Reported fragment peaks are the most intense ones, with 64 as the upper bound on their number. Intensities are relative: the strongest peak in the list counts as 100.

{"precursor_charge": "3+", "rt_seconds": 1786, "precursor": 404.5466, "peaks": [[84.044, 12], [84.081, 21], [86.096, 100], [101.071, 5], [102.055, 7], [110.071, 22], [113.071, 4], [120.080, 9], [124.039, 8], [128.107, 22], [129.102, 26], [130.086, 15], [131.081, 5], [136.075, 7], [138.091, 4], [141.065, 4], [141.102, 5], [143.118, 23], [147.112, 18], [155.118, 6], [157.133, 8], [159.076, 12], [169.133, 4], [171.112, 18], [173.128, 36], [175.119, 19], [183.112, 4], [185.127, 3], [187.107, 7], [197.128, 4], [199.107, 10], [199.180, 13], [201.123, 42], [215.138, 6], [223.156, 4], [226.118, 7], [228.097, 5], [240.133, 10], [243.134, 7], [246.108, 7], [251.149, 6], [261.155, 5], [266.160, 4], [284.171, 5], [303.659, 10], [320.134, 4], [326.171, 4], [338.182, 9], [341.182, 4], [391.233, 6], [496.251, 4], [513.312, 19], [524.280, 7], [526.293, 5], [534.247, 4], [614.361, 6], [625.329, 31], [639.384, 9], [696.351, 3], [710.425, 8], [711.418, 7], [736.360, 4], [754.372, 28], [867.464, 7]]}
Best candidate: VTGSLETK(cm)YR (moderate)
Observed mass: 1210.618 Da
Explained peaks:
* 175.119 = y1
* 338.182 = y2
* 524.280 = y3
* 625.329 = y4
* 754.372 = y5
* 867.464 = y6
* 201.123 = b2
* 736.360 = y5-H2O
* 183.112 = b2-H2O
* 240.133 = b3-H2O
* 173.128 = a2
* 131.081 = int TG-CO
* 141.065 = int TG-H2O
* 159.076 = int TG
* 215.138 = int LE-CO
* 228.097 = int TGS-H2O
* 243.134 = int LE
* 246.108 = int TGS
* 84.044 = imm(E-H2O)
* 86.096 = imm(L/I)
* 102.055 = imm(E)
* 136.075 = imm(Y)

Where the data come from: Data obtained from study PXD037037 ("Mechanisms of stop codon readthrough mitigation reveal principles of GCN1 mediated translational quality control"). The study's record names Caenorhabditis elegans and Homo sapiens. The peptides come from proteins digested with trypsin. Acquisition details: instrument Q Exactive HF, fragmentation HCD.